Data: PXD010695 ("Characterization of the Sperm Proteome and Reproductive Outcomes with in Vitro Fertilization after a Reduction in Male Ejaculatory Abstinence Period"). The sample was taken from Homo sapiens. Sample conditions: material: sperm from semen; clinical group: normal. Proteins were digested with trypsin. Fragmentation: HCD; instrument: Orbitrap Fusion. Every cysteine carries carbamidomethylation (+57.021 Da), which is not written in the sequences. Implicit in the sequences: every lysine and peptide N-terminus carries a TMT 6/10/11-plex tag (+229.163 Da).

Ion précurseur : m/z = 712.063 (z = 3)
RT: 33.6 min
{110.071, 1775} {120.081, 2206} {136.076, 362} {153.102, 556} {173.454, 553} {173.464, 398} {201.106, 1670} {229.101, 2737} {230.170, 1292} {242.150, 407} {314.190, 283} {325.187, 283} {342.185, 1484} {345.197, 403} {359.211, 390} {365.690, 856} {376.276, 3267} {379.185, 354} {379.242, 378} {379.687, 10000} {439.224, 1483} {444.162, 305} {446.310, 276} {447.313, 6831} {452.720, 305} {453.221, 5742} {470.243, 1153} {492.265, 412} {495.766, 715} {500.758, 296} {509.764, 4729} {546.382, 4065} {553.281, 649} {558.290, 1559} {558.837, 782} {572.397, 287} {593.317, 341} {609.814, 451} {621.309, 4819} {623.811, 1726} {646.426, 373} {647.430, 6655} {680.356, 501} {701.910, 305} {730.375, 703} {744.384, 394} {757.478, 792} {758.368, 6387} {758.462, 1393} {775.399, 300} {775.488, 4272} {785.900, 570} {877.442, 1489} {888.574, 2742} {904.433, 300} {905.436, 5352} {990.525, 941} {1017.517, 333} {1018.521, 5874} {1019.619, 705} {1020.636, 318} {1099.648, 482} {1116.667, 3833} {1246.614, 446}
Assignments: Imm-H (110.071), Imm-F (120.081), int(PM-28) (201.106), int(PM) (229.101), intact tag (230.170), int(LQ) (242.150), int(LPM) (342.185), b1 (345.197), y1 (376.276), y5-18^2 (379.242), b4^2 (379.687), y2 (447.313), b5^2 (453.221), int(PMLQ) (470.243), b2 (492.265), b6-18^2 (500.758), b6^2 (509.764), y3 (546.382), b7^2 (558.290), y8^2 (558.837), a3 (593.317), b3 (621.309), b8^2 (623.811), y4 (647.430), b9^2 (680.356), a4 (730.375), b10^2 (744.384), y5-18 (757.478), b4 (758.368), y5-17 (758.462), y5 (775.488), b11-18^2 (785.900), a5 (877.442), y6 (888.574), b5 (905.436), a6 (990.525), b6 (1018.521), y7 (1019.619), y8-17 (1099.648), y8 (1116.667), b8 (1246.614)
Call: DFEHFLPMLQTVAK
Confidence: firm
Mods: only the fixed ones; Molecular formula: C94[13C]8H158N20[15N]2O25S; Cleavages seen: 13 of 13; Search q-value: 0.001; Taxon: Homo sapiens; Specificity: one end was not made by the enzyme; Residues the ladder does not order: none